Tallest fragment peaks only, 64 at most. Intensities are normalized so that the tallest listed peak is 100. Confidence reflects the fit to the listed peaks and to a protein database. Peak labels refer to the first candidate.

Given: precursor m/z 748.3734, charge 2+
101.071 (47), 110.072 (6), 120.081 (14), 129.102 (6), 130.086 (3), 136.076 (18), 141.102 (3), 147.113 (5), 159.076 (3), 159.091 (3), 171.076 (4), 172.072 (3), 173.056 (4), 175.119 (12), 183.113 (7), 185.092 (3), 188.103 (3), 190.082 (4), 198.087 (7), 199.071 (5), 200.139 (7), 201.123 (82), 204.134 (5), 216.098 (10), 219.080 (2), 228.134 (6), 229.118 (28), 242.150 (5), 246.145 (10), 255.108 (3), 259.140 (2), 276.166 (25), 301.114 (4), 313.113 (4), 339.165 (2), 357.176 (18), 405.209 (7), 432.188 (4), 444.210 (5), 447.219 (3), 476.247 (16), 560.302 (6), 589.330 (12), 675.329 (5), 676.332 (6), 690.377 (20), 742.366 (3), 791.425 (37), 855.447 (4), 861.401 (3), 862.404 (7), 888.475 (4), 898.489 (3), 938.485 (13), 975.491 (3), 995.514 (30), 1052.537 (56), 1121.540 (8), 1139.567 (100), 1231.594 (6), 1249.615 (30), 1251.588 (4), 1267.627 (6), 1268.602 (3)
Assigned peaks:
175.119	y1
276.166	y2
405.209	y3
476.247	y4
589.330	y5
690.377	y6
791.425	y7
938.485	y8
995.514	y9
1052.537	y10
1139.567	y11
1267.627	y12
229.118	b2
357.176	b3
444.210	b4
259.140	y2-17
1249.615	y12-18
339.165	b3-18
201.123	a2
188.103	internal QS-28
198.087	internal QS-18
216.098	internal QS
242.150	internal LQ
101.071	immonium Q
120.081	immonium F
Interpretation: DLQSGGFTTLAETR (99%)
Mods: none
Intensity explained: 76%
Bond coverage: 12 of 13
From protein: Nebulin isoform X1 (neb, A0AC58GGB3)
Protein positions: 5384-5397
Observed mass: 1494.732 Da
Order not shown by the fragments: D1-L2

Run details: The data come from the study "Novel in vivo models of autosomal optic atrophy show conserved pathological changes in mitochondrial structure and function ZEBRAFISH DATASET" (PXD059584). The sample was sourced from Danio rerio. Sample details: material: larval heads. Protease for the digest: trypsin. The instrument in this experiment was Q Exactive. The peak lists were processed by MaxQuant, which moves fragments of known charge to their 1+ m/z.